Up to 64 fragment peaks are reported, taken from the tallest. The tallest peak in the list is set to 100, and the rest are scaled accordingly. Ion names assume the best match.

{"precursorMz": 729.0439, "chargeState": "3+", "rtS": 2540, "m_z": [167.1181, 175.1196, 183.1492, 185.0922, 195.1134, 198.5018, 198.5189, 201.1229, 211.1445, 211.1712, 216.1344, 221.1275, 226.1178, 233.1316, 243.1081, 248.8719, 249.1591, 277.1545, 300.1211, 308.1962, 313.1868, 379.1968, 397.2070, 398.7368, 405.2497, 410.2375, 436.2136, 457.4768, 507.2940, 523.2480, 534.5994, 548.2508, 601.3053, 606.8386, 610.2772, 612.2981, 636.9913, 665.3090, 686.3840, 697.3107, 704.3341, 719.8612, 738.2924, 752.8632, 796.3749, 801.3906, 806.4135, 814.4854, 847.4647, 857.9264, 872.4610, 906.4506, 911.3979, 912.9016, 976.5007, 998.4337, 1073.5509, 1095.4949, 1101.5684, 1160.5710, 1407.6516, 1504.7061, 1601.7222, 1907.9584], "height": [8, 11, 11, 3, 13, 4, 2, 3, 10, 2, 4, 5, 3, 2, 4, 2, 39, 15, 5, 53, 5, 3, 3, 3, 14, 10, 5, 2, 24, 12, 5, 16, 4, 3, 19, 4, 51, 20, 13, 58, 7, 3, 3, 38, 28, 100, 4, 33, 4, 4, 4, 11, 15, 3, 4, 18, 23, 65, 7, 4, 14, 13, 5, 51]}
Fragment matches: [(167.1181, "internal PP-CO"), (175.1196, "y(1)"), (183.1492, "internal LP-CO"), (185.0922, "internal PS"), (195.1134, "internal PP"), (211.1445, "internal LP"), (216.1344, "internal SK"), (249.1591, "a(2)"), (277.1545, "b(2)"), (308.1962, "internal LPP"), (313.1868, "internal PSK"), (379.1968, "internal PPPS"), (405.2497, "internal PPLP"), (410.2375, "internal PPSK"), (436.2136, "y(4)"), (507.2940, "internal PPPSK"), (523.2480, "y(5)"), (548.2508, "y(11)++"), (610.2772, "y(6)"), (612.2981, "y(12)++"), (636.9913, "y(19)+++"), (697.3107, "y(7)"), (704.3341, "y(14)++"), (752.8632, "y(15)++"), (796.3749, "y(8)"), (801.3906, "y(16)++"), (857.9264, "y(17)++"), (906.4506, "y(18)++"), (911.3979, "y(9)"), (998.4337, "y(10)"), (1095.4949, "y(11)"), (1407.6516, "y(14)"), (1504.7061, "y(15)")]
Rank 1: YLPPLPPPSKPSDVSSSSSSR
Probability correct: 99%
PTMs: none
Calculated mass: 2184.1063 Da
Mass error: +1.6 ppm
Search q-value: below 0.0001
Protein match: RING-type domain-containing protein (SMACR_02198, A0A8S8ZUT4)
Residues: 717-737

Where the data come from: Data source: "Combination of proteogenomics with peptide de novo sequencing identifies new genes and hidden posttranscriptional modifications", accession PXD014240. The sample analysed here came from Sordaria macrospora. Sample conditions: strain: R19027 (wild type); genotype: wild type; genome: PRJNA391581; material: mycelium; time: 7 days; medium: BMM liquid medium; method: trypsin digestion, pH 8. Proteins were cut into peptides with trypsin.